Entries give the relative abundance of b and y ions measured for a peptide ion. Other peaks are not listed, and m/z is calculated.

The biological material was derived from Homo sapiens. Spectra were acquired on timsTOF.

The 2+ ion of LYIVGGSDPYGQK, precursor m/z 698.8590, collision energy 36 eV
277.155 32 b2+
332.193 42 y3+
390.239 57 b3+
489.307 24 b4+
495.256 11 y4+
592.309 34 y5+
690.382 32 b7+
707.336 20 y6+
794.368 23 y7+
805.409 24 b8+
851.389 21 y8+
908.411 100 y9+
1007.479 55 y10+
1065.525 12 b10+
1120.563 41 y11+

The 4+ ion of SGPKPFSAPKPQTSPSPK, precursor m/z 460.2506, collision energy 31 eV
244.166 21 y2+
331.198 43 y3+
370.208 65 b4+
421.224 42 y8++
428.250 19 y4+
467.261 28 b5+
485.272 95 y9++
515.282 58 y5+
533.798 39 y10++
547.803 74 b11++
612.833 64 y12++
614.330 43 b6+
616.330 41 y6+
662.356 31 b13++
686.367 35 y13++
701.362 40 b7+
734.893 57 y14++
744.389 90 y7+
754.399 19 b15++
772.399 31 b8+
841.441 100 y8+
969.536 27 y9+
997.547 27 b10+
1066.589 13 y10+
1137.626 29 y11+
1224.658 19 y12+
1371.727 14 y13+
1594.822 11 b16+

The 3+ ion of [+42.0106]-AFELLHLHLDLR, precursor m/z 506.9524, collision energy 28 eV
261.123 42 b2+
288.203 29 y2+
327.190 49 y5++
403.230 40 y3+
452.262 42 y7++
503.250 46 b4+
508.804 57 y8++
565.346 47 y9++
616.327 22 b10++
629.867 100 y10++
653.373 98 y5+
703.401 50 y11++
753.393 20 b6+
766.457 45 y6+
903.516 29 y7+
1016.600 43 y8+
1129.684 19 y9+

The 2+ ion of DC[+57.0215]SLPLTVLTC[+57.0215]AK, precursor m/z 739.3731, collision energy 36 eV
276.065 55 b2+
363.097 76 b3+
378.181 58 y3+
476.181 65 b4+
479.228 44 y4+
573.234 77 b5+
592.312 60 y5+
691.381 72 y6+
792.428 55 y7+
905.512 65 y8+
999.518 43 b9+
1002.565 100 y9+
1115.649 33 y10+
1202.681 64 y11+

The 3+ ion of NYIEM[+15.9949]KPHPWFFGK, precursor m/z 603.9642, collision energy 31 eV
278.114 67 b2+
351.203 60 y3+
391.198 48 b3+
391.205 93 y6++
498.271 74 y4+
508.261 78 y8++
515.245 48 b8++
563.771 54 b9++
572.309 22 y9++
645.826 61 y10++
684.350 46 y5+
710.348 30 y11++
766.890 100 y12++
781.403 34 y6+
848.421 67 y13++
918.462 50 y7+
1015.515 42 y8+
1029.482 15 b8+
1143.610 52 y9+

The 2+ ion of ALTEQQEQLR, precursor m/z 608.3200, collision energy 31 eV
286.176 24 b3+
288.203 21 y2+
415.219 14 b4+
416.262 16 y3+
543.277 10 b5+
545.304 100 y4+
671.336 11 b6+
673.363 36 y5+
800.378 15 b7+
801.421 63 y6+
928.437 12 b8+
930.464 39 y7+
1031.512 41 y8+
1041.521 9 b9+
1144.596 13 y9+

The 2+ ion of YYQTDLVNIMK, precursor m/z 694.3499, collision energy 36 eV
278.153 38 y2+
327.134 65 b2+
391.237 35 y3+
455.193 41 b3+
505.280 44 y4+
556.240 19 b4+
604.349 80 y5+
671.267 23 b5+
717.433 31 y6+
784.351 48 b6+
832.460 94 y7+
933.507 100 y8+
997.463 17 b8+
1061.566 81 y9+
1224.629 21 y10+

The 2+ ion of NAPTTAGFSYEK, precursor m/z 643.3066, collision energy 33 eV
730.341 100 y6+
902.425 34 y8+
1003.473 59 y9+
1010.458 82 b10+
1100.526 47 y10+
1171.563 80 y11+

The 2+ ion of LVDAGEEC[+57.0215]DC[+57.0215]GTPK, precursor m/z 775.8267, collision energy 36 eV
244.166 63 y2+
328.187 41 b3+
345.213 34 y3+
399.224 62 b4+
402.235 28 y4+
456.245 45 b5+
562.265 41 y5+
585.288 77 b6+
677.292 100 y6+
714.330 40 b7+
837.323 23 y7+
874.361 42 b8+
966.366 47 y8+
989.388 19 b9+
1095.408 29 y9+
1152.430 68 y10+
1206.440 22 b11+
1223.467 36 y11+
1307.488 48 b12+
1338.494 67 y12+
1437.562 19 y13+

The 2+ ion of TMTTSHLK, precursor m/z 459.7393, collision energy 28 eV
334.143 20 b3+
397.256 41 y3+
484.288 46 y4+
585.336 48 y5+
659.282 22 b6+
686.383 100 y6+
817.424 41 y7+

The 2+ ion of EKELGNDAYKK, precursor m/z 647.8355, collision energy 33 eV
387.187 100 b3+
438.271 53 y3+
500.271 58 b4+
795.400 47 y7+
908.484 81 y8+
1020.463 79 b9+
1037.526 41 y9+